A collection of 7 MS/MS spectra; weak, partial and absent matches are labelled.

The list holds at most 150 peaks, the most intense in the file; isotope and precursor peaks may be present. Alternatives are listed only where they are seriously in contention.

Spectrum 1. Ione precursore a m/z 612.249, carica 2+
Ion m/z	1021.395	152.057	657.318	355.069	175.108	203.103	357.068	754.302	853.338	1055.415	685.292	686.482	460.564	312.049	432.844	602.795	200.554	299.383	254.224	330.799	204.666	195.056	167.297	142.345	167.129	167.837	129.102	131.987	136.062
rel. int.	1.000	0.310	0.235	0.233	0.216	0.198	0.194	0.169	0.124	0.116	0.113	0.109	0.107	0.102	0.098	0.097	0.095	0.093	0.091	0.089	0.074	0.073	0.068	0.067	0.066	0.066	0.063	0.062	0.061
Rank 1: TTGDDDDLEDK - 0.60
Fragment assignments: 1021.40 -> y9, 175.11 -> a2, 203.10 -> b2, 129.10 -> y1-H2O

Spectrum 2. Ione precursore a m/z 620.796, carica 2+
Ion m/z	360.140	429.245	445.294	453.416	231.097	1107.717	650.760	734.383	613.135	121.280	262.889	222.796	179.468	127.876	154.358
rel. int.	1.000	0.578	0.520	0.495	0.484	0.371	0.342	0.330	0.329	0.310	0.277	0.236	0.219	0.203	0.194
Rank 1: TEEFGFTPNAK - 0.90
Chemical formula: C56H81N13O19
Share of listed intensity explained: 41%
Backbone bonds with an ion: 4 of 10
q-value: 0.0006
Stretches of unproven order: T1-E2, G5-T7, P8-K11
Fragment assignments: 360.14 -> b3, 429.25 -> y4, 231.10 -> b2, 734.38 -> y7

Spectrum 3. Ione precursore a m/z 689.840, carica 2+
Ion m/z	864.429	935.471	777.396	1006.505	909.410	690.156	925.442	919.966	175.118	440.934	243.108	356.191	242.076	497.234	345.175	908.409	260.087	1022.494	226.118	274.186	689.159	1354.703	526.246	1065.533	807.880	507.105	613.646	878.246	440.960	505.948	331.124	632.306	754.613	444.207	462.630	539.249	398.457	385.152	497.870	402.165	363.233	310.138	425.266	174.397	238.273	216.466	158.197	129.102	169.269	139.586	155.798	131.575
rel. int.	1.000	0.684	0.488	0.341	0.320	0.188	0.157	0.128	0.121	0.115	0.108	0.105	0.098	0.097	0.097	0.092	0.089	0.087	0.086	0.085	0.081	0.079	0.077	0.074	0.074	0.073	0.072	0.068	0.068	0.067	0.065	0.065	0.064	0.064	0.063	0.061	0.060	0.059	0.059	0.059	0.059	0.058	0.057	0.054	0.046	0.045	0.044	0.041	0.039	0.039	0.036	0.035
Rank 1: GSDLAASGAGNGFVR - 0.99
Chemical formula: C57H91N19O21
Share of listed intensity explained: 50%
Backbone bonds with an ion: 7 of 14
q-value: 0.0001
Stretches of unproven order: G1-D3, G8-F13
Fragment assignments: 864.43 -> y9, 935.47 -> y10, 777.40 -> y8, 1006.51 -> y11, 175.12 -> y1, 243.11 -> int AGN, 242.08 -> b3-H2O, 497.23 -> b6-H2O, 260.09 -> b3, 274.19 -> y2, 444.21 -> b5

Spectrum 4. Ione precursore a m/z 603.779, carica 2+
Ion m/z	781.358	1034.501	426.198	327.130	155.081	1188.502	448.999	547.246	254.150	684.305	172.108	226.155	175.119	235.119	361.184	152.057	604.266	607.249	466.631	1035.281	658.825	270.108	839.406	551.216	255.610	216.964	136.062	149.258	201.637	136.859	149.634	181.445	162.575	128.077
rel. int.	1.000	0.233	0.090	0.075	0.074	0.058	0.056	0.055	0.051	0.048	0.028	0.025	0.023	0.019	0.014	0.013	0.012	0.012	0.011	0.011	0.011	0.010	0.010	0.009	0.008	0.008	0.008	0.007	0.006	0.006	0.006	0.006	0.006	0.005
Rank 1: GDPGVPHADADR - 0.99
Chemical formula: C49H75N17O19
Share of listed intensity explained: 85%
Backbone bonds with an ion: 8 of 11
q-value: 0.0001
Stretches of unproven order: G1-D2, A8-D9, A10-D11
Fragment assignments: 781.36 -> y7, 1034.50 -> y10, 426.20 -> b5, 327.13 -> b4, 155.08 -> int PG, 547.25 -> y5, 254.15 -> int PGV, 684.31 -> y6, 175.12 -> y1, 235.12 -> int PH, 361.18 -> y3, 607.25 -> int PHADAD, 270.11 -> b3

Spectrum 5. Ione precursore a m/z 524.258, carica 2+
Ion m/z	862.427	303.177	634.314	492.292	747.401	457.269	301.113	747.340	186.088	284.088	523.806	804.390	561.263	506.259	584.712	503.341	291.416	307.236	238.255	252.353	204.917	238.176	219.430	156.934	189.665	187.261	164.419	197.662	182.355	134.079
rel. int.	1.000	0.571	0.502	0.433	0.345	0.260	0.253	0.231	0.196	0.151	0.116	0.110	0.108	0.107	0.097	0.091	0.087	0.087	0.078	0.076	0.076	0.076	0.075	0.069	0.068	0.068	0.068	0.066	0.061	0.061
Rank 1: GQDIQETTR - 0.99
Chemical formula: C41H70N14O18
Share of listed intensity explained: 46%
Backbone bonds with an ion: 4 of 8
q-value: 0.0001
Stretches of unproven order: G1-Q2, E6-R9
Fragment assignments: 862.43 -> y7, 634.31 -> y5, 747.40 -> y6, 301.11 -> b3, 186.09 -> b2, 284.09 -> b3-NH3, 506.26 -> y4

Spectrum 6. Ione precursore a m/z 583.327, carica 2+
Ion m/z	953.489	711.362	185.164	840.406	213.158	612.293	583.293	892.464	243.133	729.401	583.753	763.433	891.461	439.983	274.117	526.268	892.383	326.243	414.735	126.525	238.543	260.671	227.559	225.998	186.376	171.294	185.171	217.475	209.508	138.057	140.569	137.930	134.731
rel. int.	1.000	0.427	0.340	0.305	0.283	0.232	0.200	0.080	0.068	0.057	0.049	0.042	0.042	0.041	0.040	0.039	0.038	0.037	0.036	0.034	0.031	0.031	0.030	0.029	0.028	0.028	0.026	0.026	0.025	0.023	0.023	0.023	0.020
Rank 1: LVLEVSQSYK - 0.90
Chemical formula: C53H88N12O17
Share of listed intensity explained: 72%
Backbone bonds with an ion: 4 of 9
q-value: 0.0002
Stretches of unproven order: L1-V2, S6-K10
Fragment assignments: 953.49 -> y8, 711.36 -> y6, 185.16 -> a2, 840.41 -> y7, 213.16 -> b2, 612.29 -> y5, 243.13 -> int LE, 326.24 -> b3

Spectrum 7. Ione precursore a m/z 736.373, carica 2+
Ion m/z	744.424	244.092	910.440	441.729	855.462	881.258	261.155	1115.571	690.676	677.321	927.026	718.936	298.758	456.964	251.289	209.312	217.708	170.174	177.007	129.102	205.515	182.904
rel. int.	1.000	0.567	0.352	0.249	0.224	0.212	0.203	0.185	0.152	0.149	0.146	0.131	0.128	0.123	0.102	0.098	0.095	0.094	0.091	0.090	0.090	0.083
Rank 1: ENINEQPSSLVGGK - 0.90
Chemical formula: C61H102N18O24
Share of listed intensity explained: 50%
Backbone bonds with an ion: 4 of 13
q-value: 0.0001
Stretches of unproven order: E1-N2, N4-Q6, P7-V11, G12-K14
Fragment assignments: 744.42 -> y8, 244.09 -> b2, 855.46 -> y9-NH3, 261.16 -> y3, 1115.57 -> y11, 129.10 -> y1-H2O

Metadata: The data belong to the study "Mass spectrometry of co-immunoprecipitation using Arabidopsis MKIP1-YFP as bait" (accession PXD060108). Species: Arabidopsis thaliana. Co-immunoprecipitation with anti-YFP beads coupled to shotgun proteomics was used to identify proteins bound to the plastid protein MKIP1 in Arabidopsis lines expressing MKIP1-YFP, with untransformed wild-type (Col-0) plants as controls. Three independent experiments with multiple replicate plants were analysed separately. Cleaved with trypsin. Note that the instrument was Q Exactive. Fragments with a clear isotope pattern were recalculated as singly charged ions.